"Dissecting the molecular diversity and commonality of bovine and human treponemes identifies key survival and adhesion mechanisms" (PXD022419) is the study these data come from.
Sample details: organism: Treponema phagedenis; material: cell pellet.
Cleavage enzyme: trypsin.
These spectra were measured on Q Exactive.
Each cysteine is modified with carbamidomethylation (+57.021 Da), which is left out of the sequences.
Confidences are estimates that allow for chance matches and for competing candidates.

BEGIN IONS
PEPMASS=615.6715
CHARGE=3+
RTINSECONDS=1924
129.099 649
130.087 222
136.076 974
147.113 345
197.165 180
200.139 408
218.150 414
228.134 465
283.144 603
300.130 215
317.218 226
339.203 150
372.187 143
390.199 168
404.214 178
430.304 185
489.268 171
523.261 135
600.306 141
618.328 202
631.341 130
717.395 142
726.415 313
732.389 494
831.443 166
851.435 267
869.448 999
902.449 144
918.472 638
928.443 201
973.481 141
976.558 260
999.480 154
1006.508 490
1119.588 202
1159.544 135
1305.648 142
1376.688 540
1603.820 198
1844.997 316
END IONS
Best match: KLNIAADIHHTNIGEAK (very high, 99%)
Backbone bonds with an ion: 11 of 16 | Order not fixed by the main ion series: K1-L2, N3-I4, A6-D7, N12-I13, G14-E15
Ion assignments: 869.45 y8 | 1376.69 y13 | 732.39 y7 | 1006.51 y9 | 228.13 int(LN) | 218.15 y2 | 200.14 y2-H2O | 147.11 y1 | 1845.00 p | 726.42 b7 | 851.44 y8-H2O | 976.56 b9 | 130.09 y1-NH3 | 1119.59 y10 | 1603.82 y15 | 404.21 y4 | 339.20 b3-NH3 | 1305.65 y12 | 631.34 y6